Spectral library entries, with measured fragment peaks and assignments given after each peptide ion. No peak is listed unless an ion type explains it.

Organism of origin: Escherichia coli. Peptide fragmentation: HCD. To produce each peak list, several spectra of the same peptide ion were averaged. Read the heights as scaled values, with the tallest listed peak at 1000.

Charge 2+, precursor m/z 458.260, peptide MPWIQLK
* 70.07	1000 = P immonium
* 84.05	60 = Q-NH3 immonium
* 84.08	101 = K-NH3 immonium
* 86.10	852 = L/I immonium
* 101.07	60 = Q immonium
* 104.05	547 = M immonium
* 129.10	168 = y1-H2O
* 130.09	55 = y1-NH3
* 147.11	117 = y1
* 159.09	237 = W immonium
* 201.11	45 = a2
* 256.14	70 = int PW-CO
* 260.20	61 = y2
* 284.14	116 = int PW
* 335.70	28 = y5-NH3^2
* 370.25	42 = y3-H2O
* 371.23	42 = y3-NH3
* 388.26	58 = y3
* 392.74	355 = y6^2
* 397.22	47 = int PWI
* 428.23	50 = int WIQ
* 501.34	138 = y4
* 525.28	58 = int PWIQ
* 638.37	27 = int PWIQL
* 687.42	152 = y5
* 784.47	111 = y6
Estimated probability: 99%